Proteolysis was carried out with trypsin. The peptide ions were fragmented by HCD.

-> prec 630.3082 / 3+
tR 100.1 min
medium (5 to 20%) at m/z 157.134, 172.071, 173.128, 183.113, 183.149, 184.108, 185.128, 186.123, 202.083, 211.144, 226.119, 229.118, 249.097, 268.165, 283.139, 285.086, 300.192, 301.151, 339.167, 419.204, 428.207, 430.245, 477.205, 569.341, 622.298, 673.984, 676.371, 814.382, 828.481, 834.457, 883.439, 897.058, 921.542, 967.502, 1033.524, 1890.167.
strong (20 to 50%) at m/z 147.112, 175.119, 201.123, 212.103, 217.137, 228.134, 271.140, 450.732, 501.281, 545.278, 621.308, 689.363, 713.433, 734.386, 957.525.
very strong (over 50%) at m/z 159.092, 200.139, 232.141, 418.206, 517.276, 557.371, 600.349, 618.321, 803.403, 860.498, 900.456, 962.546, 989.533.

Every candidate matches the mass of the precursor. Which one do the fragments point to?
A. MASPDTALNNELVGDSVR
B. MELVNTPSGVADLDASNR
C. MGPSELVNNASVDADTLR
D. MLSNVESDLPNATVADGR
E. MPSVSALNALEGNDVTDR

Chosen: D (MLSNVESDLPNATVADGR). Looking at matched b and y ions, we get 1 for A, 1 for B, 1 for C, 10 for D and 1 for E.

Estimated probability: 0.99
Marked peaks: y1+ = 175.119, y2+ = 232.141, y4+ = 418.206, y5+ = 517.276, y6+ = 618.321, y7+ = 689.363, y8+ = 803.403, y9+ = 900.456, y9++ = 450.732, b5+ = 545.278, y6-NH3++ = 301.151, y9-NH3+ = 883.439, y16-NH3++ = 814.382, a2+ = 217.137, int(PNA) = 283.139